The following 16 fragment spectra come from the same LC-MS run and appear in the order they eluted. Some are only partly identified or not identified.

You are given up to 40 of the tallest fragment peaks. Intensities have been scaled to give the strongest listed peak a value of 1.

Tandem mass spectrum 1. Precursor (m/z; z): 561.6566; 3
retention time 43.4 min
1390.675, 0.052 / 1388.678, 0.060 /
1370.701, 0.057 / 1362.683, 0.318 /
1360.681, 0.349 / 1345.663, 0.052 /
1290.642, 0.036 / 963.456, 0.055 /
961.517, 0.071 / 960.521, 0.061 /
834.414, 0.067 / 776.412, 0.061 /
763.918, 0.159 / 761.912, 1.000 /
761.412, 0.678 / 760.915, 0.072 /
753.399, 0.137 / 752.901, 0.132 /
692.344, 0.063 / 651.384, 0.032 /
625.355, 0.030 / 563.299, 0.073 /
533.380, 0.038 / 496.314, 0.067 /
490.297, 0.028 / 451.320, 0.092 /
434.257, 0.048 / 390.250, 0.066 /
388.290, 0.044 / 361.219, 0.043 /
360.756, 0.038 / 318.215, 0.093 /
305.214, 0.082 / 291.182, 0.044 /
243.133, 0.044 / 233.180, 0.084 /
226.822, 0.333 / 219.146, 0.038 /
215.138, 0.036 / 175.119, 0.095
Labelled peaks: y1 at 175.119, tag ion at 305.214, y3^2 at 360.756, b1 at 434.257, y6^2 at 496.314, b2 at 563.299, y8^2 at 625.355, b3 at 692.344, b5 at 834.414, b6 at 963.456
Top hit: [+304.2071]-EQ[+0.9840]EAAELK[+304.2071]R - 0.80 / anything else - 0.20

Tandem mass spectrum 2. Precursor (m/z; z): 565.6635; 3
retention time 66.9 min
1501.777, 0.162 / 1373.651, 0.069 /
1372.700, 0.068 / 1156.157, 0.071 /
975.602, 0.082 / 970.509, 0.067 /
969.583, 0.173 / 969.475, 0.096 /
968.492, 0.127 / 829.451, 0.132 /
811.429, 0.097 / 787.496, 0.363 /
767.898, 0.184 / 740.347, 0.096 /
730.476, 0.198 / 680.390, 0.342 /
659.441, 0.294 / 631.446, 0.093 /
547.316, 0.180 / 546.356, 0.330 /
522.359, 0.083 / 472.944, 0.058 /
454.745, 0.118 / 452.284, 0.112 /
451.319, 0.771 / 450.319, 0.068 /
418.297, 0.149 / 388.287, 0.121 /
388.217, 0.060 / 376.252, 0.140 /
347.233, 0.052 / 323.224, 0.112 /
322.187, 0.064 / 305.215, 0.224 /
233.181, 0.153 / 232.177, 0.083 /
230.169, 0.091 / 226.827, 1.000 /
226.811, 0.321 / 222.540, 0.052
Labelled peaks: tag ion at 305.215, b1 at 376.252, y1 at 451.319, y5^2 at 454.745, b3 at 546.356, a4 at 631.446, b4 at 659.441, y3 at 680.390, b5 at 730.476, b6 at 787.496, y4 at 811.429
Top hit: [+304.2071]-ALGLAGPMNN[+0.9840]K[+304.2071] - 0.85 / [+304.2071]-ALGLAGPMN[+0.9840]NK[+304.2071] - 0.10

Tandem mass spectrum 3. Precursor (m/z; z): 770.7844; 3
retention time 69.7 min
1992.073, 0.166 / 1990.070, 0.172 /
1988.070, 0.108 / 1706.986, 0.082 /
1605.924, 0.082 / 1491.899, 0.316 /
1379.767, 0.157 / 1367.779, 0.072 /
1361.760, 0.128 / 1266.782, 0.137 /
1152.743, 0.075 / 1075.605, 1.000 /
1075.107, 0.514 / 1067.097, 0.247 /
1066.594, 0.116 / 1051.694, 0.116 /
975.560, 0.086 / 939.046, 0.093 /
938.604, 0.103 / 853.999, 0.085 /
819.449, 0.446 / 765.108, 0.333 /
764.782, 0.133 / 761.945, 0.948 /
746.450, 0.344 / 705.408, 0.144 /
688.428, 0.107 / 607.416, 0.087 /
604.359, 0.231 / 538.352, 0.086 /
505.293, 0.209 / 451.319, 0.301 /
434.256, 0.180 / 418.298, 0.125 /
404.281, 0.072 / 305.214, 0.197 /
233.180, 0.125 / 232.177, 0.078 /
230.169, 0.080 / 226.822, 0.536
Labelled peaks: tag ion at 305.214, b1 at 434.256, b2 at 505.293, b3 at 604.359, y2 at 607.416, b4 at 705.408, y10^2 at 746.450, p-H2O^3 at 764.782, p-NH3^3 at 765.108, b5 at 819.449, y12^2 at 853.999, y5 at 938.604, y14^2 at 939.046, y6 at 1051.694, y7 at 1152.743, y8 at 1266.782, y10 at 1491.899, y11 at 1605.924, y12 at 1706.986
Top hit: [+304.2071]-Q[+0.9840]AVTNPQNTLFAIK[+304.2071]R - 0.99

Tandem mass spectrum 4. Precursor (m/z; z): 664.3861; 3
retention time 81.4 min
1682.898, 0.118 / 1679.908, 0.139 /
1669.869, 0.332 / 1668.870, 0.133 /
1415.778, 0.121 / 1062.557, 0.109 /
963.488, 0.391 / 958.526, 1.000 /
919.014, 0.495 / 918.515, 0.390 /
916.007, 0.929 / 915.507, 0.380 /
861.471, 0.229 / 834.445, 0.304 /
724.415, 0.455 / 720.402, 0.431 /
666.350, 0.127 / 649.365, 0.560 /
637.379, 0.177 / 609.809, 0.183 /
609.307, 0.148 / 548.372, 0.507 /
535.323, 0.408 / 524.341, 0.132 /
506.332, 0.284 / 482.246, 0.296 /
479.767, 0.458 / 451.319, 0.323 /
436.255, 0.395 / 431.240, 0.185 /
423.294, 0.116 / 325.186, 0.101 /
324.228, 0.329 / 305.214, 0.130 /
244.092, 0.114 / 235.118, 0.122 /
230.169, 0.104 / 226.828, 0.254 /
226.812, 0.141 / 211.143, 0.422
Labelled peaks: tag ion at 305.214, y1 at 451.319, y2 at 548.372
Top hit: [+304.2071]-NFESAAGLTIIPK[+304.2071] plus a sodium ion in place of a proton (+21.982 Da), site not determined - 0.25 / anything else - 0.75

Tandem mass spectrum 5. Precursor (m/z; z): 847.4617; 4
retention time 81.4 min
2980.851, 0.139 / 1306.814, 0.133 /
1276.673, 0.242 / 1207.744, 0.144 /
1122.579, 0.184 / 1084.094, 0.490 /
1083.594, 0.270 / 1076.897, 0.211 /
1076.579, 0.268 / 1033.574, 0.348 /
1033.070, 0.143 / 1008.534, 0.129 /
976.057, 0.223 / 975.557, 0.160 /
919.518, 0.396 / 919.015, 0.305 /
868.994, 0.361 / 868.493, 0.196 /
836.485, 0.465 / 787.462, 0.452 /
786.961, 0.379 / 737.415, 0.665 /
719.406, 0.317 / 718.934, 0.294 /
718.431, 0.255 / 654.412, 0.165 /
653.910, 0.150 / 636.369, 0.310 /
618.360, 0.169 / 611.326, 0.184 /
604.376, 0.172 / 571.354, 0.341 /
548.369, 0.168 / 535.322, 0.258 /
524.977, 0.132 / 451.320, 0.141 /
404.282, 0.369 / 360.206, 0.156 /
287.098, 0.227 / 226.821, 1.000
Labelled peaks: N[+0.9840]GN internal at 287.098, b1 at 404.282, y11^3 at 524.977, b2 at 535.322, y5 at 571.354, y8^2 at 604.376, b3-H2O at 618.360, b3 at 636.369, y9^2 at 653.910, y9^2+i at 654.412, y10^2 at 718.431, y10^2+i at 718.934, b4-H2O at 719.406, b4 at 737.415, y11^2 at 786.961, y11^2+i at 787.462, b5 at 836.485, y12^2 at 868.493, y12^2+i at 868.994, y13^2 at 919.015, y13^2+i at 919.518, y14^2 at 975.557, y14^2+i at 976.057, b7 at 1008.534, y15^2 at 1033.070, y15^2+i at 1033.574, y16^2 at 1083.594, y16^2+i at 1084.094, b8 at 1122.579, y8 at 1207.744, y9 at 1306.814
Top hit: [+304.2071]-VMTTVN[+0.9840]GNVTDITYHEVFGK[+304.2071]PVSIR - 0.90

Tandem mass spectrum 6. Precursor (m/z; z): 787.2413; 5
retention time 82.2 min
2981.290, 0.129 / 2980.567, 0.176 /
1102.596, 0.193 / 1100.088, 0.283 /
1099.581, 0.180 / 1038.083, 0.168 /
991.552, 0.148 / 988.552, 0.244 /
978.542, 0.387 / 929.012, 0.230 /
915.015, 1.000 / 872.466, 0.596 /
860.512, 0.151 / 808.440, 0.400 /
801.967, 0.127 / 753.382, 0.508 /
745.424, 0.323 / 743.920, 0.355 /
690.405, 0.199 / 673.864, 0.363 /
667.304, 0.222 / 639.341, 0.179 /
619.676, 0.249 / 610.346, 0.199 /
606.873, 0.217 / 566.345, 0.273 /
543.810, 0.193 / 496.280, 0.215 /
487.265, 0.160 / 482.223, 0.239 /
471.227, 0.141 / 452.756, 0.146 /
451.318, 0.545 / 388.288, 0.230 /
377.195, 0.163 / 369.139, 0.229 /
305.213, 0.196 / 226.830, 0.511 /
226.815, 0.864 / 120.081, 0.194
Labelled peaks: F immonium at 120.081, tag ion at 305.213, y1 at 451.318, y2 at 566.345, y5^2 at 606.873, y10^3 at 610.346, b3 at 639.341, K[+304.2071]EQ internal at 690.405, b8^2 at 743.920, y7^2 at 745.424, b4 at 753.382, y8^2 at 801.967, b9^2 at 808.440, b10^2 at 872.466, y10^2 at 915.015, b11^2 at 929.012, b12^2 at 978.542, y11^2 at 988.552, y12^2 at 1038.083
Top hit: [+304.2071]-GNYNMGLK[+304.2071]EQIVFPEINYDK[+304.2071]VDK[+304.2071] as its M+1 isotope - 0.99

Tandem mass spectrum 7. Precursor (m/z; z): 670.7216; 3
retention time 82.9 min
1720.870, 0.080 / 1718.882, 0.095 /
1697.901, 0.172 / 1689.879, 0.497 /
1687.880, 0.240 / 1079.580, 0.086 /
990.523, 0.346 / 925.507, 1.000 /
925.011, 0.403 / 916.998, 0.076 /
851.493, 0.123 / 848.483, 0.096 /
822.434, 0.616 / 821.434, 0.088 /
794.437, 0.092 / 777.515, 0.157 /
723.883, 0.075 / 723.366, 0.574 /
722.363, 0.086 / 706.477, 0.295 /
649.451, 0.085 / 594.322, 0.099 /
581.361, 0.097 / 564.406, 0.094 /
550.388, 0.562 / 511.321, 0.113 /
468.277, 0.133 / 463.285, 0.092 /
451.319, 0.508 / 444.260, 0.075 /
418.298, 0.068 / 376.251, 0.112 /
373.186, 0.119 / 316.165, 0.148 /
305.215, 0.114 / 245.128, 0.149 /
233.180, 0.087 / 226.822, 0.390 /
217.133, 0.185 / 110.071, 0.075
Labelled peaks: tag ion at 305.215, y1 at 451.319, y5^2 at 463.285, b1 at 468.277, y2 at 564.406
Top hit: [+304.2071]-YYLNAGVPIEIK[+304.2071] with a sodium ion in place of a proton (+21.982 Da) (unlocalised) - 0.40 / anything else - 0.60

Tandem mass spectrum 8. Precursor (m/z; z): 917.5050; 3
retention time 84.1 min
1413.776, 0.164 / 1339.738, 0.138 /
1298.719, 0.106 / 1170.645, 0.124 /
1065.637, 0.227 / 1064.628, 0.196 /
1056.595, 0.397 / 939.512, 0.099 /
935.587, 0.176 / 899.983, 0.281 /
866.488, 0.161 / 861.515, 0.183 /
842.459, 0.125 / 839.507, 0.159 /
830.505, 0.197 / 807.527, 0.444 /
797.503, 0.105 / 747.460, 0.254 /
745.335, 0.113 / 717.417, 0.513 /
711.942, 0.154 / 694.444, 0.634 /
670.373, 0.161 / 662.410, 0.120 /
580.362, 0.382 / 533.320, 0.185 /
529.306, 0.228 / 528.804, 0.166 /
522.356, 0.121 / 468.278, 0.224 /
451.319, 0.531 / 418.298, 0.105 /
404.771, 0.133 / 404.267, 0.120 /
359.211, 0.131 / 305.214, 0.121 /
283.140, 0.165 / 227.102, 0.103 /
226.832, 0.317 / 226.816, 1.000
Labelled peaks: PE internal at 227.102, NPA internal at 283.140, tag ion at 305.214, y3^2 at 359.211, y1 at 451.319, b1 at 468.278, y6^2 at 528.804, y2 at 580.362, b3 at 694.444, y3 at 717.417, b4 at 807.527, y4 at 830.505, b5 at 935.587, y6 at 1056.595, b6 at 1064.628, b6+i at 1065.637, y7 at 1170.645, b8 at 1298.719
Top hit: [+304.2071]-YLLLQQ[+0.9840]FSNPANPEIHEK[+304.2071] - 0.95

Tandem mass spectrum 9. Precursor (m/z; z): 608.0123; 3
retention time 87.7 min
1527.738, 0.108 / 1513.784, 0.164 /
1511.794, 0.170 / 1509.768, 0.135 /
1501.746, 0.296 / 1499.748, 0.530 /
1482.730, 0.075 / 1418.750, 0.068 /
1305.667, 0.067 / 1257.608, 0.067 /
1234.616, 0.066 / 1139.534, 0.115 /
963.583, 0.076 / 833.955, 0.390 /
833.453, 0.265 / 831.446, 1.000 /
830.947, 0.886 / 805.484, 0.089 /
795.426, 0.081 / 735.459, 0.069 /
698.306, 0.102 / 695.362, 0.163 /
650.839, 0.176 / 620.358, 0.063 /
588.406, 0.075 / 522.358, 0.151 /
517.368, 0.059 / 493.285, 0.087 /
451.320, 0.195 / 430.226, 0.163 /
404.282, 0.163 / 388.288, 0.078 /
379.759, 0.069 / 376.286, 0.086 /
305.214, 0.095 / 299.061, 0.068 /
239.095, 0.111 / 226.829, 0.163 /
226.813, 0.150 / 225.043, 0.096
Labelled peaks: tag ion at 305.214, a1 at 376.286, b1 at 404.282, y5^2 at 430.226, y1 at 451.320, b2 at 517.368, y2 at 522.358, b3 at 588.406, y3-NH3 at 620.358, b6 at 963.583, y8 at 1234.616, y9 at 1305.667, y10 at 1418.750
Top hit: [+304.2071]-VLAFLDAEDAK[+304.2071] with a sodium ion in place of a proton (+21.982 Da); the site is not settled - 0.90

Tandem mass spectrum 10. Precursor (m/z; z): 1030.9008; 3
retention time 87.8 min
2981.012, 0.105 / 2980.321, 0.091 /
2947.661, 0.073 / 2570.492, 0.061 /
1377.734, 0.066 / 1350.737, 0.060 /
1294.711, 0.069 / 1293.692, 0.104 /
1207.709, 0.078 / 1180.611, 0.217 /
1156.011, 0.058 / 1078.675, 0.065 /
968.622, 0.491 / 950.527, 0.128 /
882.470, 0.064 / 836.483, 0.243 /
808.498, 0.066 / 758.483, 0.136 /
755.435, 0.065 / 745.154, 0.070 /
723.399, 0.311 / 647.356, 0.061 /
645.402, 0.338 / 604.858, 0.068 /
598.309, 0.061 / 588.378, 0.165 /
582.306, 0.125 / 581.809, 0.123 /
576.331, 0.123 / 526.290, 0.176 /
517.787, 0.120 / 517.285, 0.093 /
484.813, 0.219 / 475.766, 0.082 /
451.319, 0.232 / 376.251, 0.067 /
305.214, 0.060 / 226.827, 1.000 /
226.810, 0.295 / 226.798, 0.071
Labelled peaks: tag ion at 305.214, b1 at 376.251, y1 at 451.319, y6^2 at 484.813, b3 at 576.331, y2 at 588.378, y3 at 645.402, b4 at 723.399, y11^2 at 755.435, y4 at 758.483, b5 at 836.483, b6 at 950.527, y6 at 968.622, b8 at 1180.611, y8-NH3 at 1207.709, b9 at 1293.692
Top hit: [+304.2071]-AEAFLNTELTWDGIQQPLLGHK[+304.2071] as its M+1 isotope - 0.99

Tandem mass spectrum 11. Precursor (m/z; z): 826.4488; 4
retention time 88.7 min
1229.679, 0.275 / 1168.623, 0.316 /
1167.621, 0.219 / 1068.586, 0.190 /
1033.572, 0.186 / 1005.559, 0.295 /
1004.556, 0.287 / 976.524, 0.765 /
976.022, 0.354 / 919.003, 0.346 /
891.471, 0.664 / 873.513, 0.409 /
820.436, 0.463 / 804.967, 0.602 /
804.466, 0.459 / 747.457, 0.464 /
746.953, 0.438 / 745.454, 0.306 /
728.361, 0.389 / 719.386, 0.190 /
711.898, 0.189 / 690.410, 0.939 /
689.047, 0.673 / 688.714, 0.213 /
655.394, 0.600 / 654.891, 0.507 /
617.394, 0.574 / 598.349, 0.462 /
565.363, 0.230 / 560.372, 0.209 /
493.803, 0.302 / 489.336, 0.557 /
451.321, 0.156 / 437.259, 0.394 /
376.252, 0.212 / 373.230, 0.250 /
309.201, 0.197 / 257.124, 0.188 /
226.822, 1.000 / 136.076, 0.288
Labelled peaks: Y immonium at 136.076, b5^2 at 598.349, b6^2 at 654.891, b6^2+i at 655.394, b7^2 at 690.410, y6 at 719.386, b8^2 at 746.953, b8^2+i at 747.457, b9^2 at 804.466, b9^2+i at 804.967, y7 at 820.436, y8 at 891.471, b12^2 at 919.003, b13^2 at 976.022, b13^2+i at 976.524, y9 at 1004.556, y9+i at 1005.559, y10 at 1167.621, y10+i at 1168.623
Top hit: [+304.2071]-K[+304.2071]NESQLALDGGDNLAYIATSMVNLR as its M+1 isotope - 0.98

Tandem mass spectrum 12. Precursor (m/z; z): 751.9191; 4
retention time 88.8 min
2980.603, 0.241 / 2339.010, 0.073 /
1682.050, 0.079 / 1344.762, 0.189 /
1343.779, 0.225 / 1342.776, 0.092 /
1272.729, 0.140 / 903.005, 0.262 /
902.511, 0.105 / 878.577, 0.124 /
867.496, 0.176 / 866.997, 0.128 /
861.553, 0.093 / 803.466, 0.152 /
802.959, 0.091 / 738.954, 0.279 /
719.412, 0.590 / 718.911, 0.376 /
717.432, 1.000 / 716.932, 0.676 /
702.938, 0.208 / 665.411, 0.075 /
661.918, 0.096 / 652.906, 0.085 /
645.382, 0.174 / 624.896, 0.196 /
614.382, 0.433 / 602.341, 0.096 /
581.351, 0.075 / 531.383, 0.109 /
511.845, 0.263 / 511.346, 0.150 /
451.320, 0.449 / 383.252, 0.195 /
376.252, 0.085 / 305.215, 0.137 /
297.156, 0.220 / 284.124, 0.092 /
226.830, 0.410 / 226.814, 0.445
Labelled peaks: PAD internal at 284.124, PAQ internal at 297.156, tag ion at 305.215, b4^2 at 383.252, y1 at 451.320, b2 at 531.383, b8^2 at 581.351, y2 at 614.382, b9^2 at 645.382, b10^2 at 718.911, b10^2+i at 719.412, b12^2 at 802.959, b12^2+i at 803.466, b13^2 at 866.997, b13^2+i at 867.496, b5 at 878.577, b14^2 at 902.511, b14^2+i at 903.005, b9-NH3 at 1272.729
Top hit: [+304.2071]-LLPHIPADQFPAQALAC[+57.0215]ELYK[+304.2071] as its M+1 isotope - 0.98

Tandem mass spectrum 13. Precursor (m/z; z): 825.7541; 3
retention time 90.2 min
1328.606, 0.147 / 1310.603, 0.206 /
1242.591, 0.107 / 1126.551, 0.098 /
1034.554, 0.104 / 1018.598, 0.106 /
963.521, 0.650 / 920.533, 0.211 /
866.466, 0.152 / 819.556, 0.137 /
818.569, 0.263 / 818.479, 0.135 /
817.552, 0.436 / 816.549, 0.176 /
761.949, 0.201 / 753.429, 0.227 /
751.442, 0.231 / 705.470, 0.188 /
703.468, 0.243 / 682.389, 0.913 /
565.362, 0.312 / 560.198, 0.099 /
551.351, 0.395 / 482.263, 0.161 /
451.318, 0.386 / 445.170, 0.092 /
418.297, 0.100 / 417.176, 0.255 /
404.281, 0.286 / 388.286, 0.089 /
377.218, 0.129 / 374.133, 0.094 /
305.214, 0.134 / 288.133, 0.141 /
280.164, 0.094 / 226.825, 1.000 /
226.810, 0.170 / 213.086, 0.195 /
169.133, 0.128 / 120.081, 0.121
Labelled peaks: F immonium at 120.081, PD internal at 213.086, tag ion at 305.214, D[-18.0106]FE internal at 374.133, b1 at 404.281, AD[-18.0106]FE internal at 445.170, y1 at 451.318, y5^2 at 482.263, b2 at 551.351, y2 at 565.362, b3 at 682.389, y3 at 751.442, b4 at 753.429, y4 at 866.466, y5 at 963.521, y6 at 1034.554, b7 at 1126.551, b9-H2O at 1310.603, b9 at 1328.606
Top hit: [+304.2071]-VFMAD[-18.0106]FEDSLAPDWNK[+304.2071] - 0.55 / [+304.2071]-VFMADFE[-18.0106]DSLAPDWNK[+304.2071] - 0.25 / [+304.2071]-VFMADFED[-18.0106]SLAPDWNK[+304.2071] - 0.05 / anything else - 0.15

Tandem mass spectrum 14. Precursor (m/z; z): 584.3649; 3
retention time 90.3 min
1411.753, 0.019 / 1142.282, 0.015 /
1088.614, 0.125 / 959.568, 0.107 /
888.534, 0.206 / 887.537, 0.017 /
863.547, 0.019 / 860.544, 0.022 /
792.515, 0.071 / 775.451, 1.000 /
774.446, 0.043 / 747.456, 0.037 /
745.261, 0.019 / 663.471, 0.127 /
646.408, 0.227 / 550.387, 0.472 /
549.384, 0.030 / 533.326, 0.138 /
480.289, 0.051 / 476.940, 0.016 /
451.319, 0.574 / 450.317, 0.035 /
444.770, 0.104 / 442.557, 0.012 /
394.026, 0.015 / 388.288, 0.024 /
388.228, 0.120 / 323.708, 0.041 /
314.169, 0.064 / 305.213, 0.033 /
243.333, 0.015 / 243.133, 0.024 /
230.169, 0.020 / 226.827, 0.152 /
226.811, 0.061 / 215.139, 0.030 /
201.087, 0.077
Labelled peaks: AE internal at 201.087, LE-CO internal at 215.139, LE internal at 243.133, tag ion at 305.213, EIA internal at 314.169, y1 at 451.319, b2 at 533.326, y2 at 550.387, b3 at 646.408, y3 at 663.471, a4 at 747.456, b4 at 775.451, y4 at 792.515, a5 at 860.544, y5 at 863.547, b5 at 888.534, b6 at 959.568, b7 at 1088.614
Top hit: [+304.2071]-T[+27.9949]VLEIAELVK[+304.2071] - 0.90

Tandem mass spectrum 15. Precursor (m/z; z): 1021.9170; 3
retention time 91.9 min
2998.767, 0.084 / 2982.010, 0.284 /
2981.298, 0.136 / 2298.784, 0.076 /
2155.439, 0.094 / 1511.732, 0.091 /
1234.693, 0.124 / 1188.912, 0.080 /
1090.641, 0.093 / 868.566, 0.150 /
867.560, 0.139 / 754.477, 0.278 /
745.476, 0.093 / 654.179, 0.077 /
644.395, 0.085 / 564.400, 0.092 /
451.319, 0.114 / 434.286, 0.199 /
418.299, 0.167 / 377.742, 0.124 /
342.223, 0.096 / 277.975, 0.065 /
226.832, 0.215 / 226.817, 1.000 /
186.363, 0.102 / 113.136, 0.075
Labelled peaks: b1 at 418.299, y1 at 451.319, y2 at 564.400, b5 at 754.477, b6 at 867.560, b6+i at 868.566, y7 at 1090.641, y9 at 1234.693
Top hit: [+304.2071]-LPPAALYELDLQSISGPIDNSLK[+304.2071] as its M+1 isotope - 0.90

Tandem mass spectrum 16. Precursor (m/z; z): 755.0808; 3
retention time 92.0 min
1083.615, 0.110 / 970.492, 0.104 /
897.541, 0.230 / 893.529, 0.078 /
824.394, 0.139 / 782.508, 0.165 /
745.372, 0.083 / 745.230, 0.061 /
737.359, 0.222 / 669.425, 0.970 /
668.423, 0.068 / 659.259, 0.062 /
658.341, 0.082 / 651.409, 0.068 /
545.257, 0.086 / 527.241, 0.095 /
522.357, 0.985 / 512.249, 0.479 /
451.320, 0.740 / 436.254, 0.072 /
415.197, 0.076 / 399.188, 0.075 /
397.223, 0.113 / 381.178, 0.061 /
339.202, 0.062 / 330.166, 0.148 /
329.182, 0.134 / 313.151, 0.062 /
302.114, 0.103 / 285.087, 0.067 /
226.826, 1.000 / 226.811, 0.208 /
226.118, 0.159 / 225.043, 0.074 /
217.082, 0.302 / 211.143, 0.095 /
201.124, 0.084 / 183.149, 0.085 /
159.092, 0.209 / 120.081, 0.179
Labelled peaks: F immonium at 120.081, W immonium at 159.092, PL-CO internal at 183.149, LS internal at 201.124, PL internal at 211.143, b2 at 217.082, PQ internal at 226.118, WD internal at 302.114, SPQ internal at 313.151, LSQ internal at 329.182, b3 at 330.166, QPL internal at 339.202, PLW internal at 397.223, b4-H2O at 399.188, LWD internal at 415.197, PQPL internal at 436.254, y1 at 451.320, PLWD internal at 512.249, y2 at 522.357, b5-H2O at 527.241, b5 at 545.257, b6 at 658.341, y3 at 669.425, PQPLWD internal at 737.359, b7 at 745.372, y4 at 782.508, y5 at 897.541, b9 at 970.492, y6 at 1083.615
Top hit: SELSQLSPQPLWDIFAK[+304.2071] - 0.99

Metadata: Proteins were cut into peptides with trypsin. The instrument in this experiment was Orbitrap Fusion Lumos.